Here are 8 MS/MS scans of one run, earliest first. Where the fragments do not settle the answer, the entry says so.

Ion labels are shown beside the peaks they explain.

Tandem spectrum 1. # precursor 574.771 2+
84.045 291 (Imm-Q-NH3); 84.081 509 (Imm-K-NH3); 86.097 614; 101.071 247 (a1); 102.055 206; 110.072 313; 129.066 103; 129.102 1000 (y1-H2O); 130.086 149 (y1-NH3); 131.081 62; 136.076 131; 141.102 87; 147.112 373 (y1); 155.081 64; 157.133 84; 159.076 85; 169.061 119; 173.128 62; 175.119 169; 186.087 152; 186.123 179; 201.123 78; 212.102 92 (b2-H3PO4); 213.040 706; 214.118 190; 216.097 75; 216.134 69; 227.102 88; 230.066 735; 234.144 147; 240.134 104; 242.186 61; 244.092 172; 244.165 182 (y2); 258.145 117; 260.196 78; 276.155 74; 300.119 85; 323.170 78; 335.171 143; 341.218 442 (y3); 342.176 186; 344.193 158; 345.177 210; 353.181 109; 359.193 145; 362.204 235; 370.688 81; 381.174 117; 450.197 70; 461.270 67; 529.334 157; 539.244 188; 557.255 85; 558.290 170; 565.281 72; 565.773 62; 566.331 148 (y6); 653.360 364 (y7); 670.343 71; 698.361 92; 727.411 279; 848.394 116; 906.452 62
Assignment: QT[+79.9663]SVSGPAPPK
Match confidence: 70%
Not ruled out: QTS[+79.9663]VSGPAPPK (25%)
Protein: Synapsin-1 (SYN1, H9EU66)
Observed mass: 1147.527 Da

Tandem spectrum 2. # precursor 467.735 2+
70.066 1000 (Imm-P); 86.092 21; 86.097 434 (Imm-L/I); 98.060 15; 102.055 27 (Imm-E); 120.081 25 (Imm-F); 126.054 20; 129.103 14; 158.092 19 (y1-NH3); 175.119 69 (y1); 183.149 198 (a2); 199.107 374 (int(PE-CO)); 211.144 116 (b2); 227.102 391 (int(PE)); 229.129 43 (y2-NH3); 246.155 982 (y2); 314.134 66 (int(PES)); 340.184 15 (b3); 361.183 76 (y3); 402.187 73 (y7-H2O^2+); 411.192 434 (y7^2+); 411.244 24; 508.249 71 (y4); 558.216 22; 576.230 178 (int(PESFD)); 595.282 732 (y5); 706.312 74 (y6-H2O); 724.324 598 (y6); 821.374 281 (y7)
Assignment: LPESFDAR
Match confidence: 99%
Modifications: none
Molecular formula: C41H63N11O14
Matched intensity: 98%
Observed mass: 933.455 Da

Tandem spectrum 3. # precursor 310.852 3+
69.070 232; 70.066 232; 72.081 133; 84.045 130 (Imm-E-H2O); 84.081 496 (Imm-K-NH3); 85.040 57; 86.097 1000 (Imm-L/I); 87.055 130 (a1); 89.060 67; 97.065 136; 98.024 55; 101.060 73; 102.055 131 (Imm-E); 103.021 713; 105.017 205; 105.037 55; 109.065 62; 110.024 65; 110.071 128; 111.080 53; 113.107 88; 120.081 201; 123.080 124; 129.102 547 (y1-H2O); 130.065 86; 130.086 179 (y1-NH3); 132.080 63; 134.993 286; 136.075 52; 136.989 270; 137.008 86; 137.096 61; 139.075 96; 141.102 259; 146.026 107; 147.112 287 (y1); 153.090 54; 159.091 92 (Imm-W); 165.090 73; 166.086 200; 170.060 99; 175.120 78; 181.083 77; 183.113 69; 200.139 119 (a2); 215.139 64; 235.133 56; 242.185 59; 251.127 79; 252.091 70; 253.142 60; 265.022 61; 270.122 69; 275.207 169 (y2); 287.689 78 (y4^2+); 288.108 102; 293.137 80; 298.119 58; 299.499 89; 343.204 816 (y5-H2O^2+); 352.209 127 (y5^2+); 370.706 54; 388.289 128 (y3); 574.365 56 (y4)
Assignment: NIEWLKK
Match confidence: 99%
Modifications: none
Molecular formula: C44H71N11O11
Matched intensity: 44%
Observed mass: 929.534 Da

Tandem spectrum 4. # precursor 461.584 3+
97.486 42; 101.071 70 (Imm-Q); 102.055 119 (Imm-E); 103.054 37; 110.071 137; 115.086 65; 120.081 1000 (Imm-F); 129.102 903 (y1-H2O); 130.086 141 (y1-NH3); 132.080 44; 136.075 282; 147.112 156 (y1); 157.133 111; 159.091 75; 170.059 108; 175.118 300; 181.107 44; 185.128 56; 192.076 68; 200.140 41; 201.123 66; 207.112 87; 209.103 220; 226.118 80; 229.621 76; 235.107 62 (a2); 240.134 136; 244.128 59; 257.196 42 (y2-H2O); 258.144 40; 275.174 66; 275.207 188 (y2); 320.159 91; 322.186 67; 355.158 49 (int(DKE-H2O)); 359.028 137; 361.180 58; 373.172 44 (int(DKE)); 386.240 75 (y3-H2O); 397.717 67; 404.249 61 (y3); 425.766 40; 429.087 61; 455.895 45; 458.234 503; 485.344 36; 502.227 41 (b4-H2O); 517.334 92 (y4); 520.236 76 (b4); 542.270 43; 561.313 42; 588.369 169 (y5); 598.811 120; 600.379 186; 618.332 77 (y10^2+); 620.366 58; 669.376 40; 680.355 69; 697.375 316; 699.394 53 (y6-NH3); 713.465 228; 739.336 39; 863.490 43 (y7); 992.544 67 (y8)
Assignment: FDKEFQALEKK
Match confidence: 99%
Modifications: none
Molecular formula: C64H99N15O19
Matched intensity: 44%
Observed mass: 1381.730 Da

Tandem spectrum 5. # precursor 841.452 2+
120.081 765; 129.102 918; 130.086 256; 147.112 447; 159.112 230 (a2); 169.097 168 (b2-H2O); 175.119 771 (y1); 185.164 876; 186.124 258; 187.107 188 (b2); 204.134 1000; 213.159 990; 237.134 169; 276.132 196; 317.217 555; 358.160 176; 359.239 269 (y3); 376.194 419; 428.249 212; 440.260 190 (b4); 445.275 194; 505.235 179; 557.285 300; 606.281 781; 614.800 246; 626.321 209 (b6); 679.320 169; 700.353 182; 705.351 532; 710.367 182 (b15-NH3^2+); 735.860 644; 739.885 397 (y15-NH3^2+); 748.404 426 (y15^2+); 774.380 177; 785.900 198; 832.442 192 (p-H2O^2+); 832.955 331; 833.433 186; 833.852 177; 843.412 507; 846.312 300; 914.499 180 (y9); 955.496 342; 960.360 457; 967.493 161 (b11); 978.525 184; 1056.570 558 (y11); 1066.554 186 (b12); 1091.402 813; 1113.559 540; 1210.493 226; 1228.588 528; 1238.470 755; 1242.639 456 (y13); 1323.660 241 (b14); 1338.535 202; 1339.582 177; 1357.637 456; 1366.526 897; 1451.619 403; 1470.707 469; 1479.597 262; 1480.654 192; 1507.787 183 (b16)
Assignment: SVPRGEAAAGAVQELAR
Match confidence: 99%
Modifications: none
Molecular formula: C70H120N24O24
Matched intensity: 21%
Observed mass: 1680.889 Da

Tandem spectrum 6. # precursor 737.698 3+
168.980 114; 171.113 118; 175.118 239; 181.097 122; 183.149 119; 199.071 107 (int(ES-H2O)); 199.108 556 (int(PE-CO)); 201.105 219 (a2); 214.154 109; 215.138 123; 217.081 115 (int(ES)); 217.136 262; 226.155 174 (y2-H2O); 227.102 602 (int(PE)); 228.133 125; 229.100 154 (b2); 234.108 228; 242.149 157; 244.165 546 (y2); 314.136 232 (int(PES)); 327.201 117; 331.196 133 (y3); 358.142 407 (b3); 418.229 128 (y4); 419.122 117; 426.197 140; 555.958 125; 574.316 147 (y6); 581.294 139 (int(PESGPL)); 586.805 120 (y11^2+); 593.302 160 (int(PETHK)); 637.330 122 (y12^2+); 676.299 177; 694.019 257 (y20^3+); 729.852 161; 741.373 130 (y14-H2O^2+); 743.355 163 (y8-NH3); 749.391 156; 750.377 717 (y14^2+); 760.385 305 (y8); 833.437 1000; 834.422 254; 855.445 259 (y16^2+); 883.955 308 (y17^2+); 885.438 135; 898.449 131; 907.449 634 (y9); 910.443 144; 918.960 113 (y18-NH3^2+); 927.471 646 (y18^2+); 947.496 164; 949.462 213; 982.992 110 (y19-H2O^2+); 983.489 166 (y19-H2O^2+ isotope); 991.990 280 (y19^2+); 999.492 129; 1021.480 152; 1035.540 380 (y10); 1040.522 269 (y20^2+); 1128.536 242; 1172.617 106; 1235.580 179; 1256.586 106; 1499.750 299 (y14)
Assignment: MPESGPLPETHKFGEGVSSPK
Match confidence: 99%
Modifications: none
Molecular formula: C97H151N25O32S
Matched intensity: 62%
Observed mass: 2210.072 Da

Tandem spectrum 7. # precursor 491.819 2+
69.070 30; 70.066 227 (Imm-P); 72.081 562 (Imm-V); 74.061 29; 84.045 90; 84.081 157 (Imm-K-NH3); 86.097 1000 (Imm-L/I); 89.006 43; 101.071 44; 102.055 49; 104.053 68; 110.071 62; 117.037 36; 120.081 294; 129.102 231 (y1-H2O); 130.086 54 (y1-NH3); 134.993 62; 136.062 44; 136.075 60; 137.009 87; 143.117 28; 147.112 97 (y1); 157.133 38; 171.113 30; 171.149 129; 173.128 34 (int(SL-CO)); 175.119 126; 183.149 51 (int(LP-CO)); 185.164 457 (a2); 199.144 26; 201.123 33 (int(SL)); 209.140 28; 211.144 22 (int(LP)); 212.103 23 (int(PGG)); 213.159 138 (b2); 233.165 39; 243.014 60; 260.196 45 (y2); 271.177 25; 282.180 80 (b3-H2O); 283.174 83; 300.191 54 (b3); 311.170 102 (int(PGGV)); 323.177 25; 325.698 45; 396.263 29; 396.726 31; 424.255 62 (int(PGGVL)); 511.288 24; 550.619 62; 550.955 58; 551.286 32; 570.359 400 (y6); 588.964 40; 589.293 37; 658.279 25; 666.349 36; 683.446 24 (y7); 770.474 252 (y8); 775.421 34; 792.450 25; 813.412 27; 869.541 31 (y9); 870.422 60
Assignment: LVSLPGGVLK
Match confidence: 99%
Modifications: none
Molecular formula: C46H83N11O12
Matched intensity: 65%
Observed mass: 981.623 Da

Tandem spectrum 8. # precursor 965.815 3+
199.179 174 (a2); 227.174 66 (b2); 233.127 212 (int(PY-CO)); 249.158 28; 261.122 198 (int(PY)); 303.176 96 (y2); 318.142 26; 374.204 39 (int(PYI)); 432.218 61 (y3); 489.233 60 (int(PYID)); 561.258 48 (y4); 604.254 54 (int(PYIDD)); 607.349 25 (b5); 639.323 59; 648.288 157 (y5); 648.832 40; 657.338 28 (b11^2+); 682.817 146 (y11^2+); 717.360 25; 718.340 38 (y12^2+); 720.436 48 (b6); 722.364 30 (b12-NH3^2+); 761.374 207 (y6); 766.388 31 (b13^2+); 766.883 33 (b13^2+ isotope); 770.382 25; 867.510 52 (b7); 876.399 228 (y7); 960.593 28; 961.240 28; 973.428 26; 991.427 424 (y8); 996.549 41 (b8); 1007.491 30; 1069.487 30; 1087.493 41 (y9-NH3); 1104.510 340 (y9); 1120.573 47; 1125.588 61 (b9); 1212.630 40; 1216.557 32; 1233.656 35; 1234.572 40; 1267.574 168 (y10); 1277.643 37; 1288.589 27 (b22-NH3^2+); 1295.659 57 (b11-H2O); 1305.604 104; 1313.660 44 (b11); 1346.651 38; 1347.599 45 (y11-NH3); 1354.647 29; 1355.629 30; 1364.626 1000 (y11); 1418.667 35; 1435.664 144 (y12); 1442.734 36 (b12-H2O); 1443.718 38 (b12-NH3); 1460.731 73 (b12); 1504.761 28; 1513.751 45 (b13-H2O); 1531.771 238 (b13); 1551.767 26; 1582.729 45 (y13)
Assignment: IIKDHLFEESTFAPYIDDLSEEQR
Match confidence: 90%
Modifications: none
Molecular formula: C130H195N31O44
Matched intensity: 85%
Observed mass: 2894.423 Da

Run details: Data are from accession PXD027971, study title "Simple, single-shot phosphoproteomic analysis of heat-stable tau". Species in the dataset: Macaca mulatta and Rattus norvegicus. The sample: material: dorsolateral prefrontal cortex; time: 25.3 years of age; age group: aged; extract: heat-stable fraction, total lysate (unenriched). Enzyme: trypsin. Run on Q Exactive.